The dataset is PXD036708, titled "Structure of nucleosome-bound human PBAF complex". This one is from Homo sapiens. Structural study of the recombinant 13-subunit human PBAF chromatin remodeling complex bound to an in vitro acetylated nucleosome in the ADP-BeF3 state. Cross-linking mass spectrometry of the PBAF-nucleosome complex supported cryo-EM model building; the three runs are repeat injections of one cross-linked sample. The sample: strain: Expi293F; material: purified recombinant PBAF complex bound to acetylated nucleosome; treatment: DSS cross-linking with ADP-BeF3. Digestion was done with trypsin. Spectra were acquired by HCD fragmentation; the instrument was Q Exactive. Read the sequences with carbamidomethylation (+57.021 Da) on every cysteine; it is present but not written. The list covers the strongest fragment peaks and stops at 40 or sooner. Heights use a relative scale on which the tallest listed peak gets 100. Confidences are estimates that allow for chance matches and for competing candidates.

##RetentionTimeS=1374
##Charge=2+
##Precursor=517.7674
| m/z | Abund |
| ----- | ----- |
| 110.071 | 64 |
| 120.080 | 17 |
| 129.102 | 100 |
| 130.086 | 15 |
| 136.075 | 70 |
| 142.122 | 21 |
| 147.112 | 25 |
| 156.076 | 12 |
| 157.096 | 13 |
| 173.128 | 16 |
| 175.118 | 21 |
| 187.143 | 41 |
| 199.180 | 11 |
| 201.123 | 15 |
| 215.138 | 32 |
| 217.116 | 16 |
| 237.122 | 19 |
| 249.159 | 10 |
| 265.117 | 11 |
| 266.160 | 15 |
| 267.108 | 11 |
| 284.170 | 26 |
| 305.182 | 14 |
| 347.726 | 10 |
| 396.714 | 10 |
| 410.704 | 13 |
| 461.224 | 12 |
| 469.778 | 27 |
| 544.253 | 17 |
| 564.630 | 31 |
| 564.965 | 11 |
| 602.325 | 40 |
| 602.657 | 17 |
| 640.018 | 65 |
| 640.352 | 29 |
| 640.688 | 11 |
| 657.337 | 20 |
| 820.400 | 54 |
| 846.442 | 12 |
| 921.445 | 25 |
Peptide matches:
* ITYLMEHK - 0.99
Calculated mass: 1033.5267 Da
Error: -6.2 ppm
Backbone bonds with an ion: 6 of 7
Observed mass: 1033.520 Da
Order not shown by the fragments: M5-E6
Peak labels:
mz,ion
129.102,y1-H2O
136.075,immonium Y
110.071,immonium H
820.400,y6
187.143,a2
215.138,b2
284.170,y2
921.445,y7
147.112,y1
657.337,y5
237.122,internal-TY-CO
544.253,y4
266.160,y2-H2O
130.086,y1-NH3
410.704,y6^2
461.224,y7^2
265.117,internal-TY
267.108,internal-EH